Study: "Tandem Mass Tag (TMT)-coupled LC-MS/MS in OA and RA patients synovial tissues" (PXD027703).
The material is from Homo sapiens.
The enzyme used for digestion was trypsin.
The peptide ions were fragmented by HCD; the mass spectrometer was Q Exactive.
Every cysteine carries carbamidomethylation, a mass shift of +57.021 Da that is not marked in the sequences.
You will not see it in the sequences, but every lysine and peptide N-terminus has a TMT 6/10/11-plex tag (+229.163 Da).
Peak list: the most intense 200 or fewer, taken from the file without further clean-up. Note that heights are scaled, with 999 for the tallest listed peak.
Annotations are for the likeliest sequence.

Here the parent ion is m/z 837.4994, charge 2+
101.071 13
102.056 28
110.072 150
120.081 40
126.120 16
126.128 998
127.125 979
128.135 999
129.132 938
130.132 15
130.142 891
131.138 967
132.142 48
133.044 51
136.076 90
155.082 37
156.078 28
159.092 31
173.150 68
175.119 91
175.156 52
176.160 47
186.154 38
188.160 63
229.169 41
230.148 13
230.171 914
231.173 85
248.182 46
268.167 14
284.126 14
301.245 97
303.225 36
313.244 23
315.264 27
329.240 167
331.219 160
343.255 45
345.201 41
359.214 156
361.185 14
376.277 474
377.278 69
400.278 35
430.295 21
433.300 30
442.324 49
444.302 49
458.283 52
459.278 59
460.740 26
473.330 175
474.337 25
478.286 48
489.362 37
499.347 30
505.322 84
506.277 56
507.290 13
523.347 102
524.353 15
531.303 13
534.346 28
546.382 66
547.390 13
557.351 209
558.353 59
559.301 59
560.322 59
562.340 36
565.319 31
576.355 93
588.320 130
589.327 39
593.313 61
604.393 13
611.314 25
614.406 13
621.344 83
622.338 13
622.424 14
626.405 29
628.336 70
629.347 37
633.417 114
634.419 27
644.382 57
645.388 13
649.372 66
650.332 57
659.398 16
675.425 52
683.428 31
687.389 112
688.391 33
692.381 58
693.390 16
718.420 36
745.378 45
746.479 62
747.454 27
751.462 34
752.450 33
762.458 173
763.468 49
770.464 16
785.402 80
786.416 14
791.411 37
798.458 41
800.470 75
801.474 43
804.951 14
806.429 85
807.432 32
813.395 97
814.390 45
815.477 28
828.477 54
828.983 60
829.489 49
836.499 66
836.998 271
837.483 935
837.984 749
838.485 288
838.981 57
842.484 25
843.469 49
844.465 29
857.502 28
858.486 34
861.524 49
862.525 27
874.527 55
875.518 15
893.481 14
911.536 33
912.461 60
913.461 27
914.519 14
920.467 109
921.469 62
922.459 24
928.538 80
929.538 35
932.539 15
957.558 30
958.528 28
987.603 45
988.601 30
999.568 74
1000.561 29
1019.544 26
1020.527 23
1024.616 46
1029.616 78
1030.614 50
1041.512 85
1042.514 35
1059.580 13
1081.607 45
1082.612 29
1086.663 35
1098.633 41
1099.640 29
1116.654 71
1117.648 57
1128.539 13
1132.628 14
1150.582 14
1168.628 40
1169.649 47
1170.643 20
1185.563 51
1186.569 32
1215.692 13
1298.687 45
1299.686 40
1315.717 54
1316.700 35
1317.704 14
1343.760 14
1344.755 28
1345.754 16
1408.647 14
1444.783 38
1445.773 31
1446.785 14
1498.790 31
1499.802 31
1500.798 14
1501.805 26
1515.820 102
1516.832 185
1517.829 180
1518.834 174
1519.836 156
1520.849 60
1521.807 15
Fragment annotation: 376.277 -> y1, 505.322 -> y2, 576.355 -> y3, 675.425 -> y4, 874.527 -> y6, 987.603 -> y7, 1086.663 -> y8, 1343.760 -> y10, 331.219 -> b1, 459.278 -> b2, 588.320 -> b3, 687.389 -> b4, 800.470 -> b5, 928.538 -> b6, 999.568 -> b7, 1098.633 -> b8, 857.502 -> y6-NH3, 1081.607 -> b8-NH3, 303.225 -> a1, 560.322 -> a3, 659.398 -> a4, 101.071 -> imm Q, 102.056 -> imm E, 230.171 -> intact tag, 126.120 -> reporter, 126.128 -> reporter, 127.125 -> reporter, 128.135 -> reporter, 129.132 -> reporter, 130.132 -> reporter, 130.142 -> reporter, 131.138 -> reporter, 132.142 -> reporter+i, 231.173 -> intact tag+i, 377.278 -> y1+i, 589.327 -> b3+i, 688.391 -> b4+i, 801.474 -> b5+i, 929.538 -> b6+i, 988.601 -> y7+i, 1082.612 -> b8-NH3+i, 1099.640 -> b8+i
Candidate: TQEVLQAVAEK
Est. probability: 0.99
PTMs: only the fixed ones | Molecular formula: C68[13C]8H130N16[15N]2O23 | Error: +4.6 ppm | Intensity explained: 48% | Bond coverage: 10 of 10 | From protein: A-kinase anchor protein 12 (AKAP12, Q02952) | Location: 1039-1049 | Organism: Homo sapiens
Apparently also in the isolation window: EFSGYVESGLK (2+), giving 489.362 -> y2, 546.382 -> y3, 593.313 -> b3, 633.417 -> y4, 650.332 -> b4, 762.458 -> y5, 813.395 -> b5, 861.524 -> y6, 1041.512 -> b7, 1128.539 -> b8, 1185.563 -> b9, 1315.717 -> y10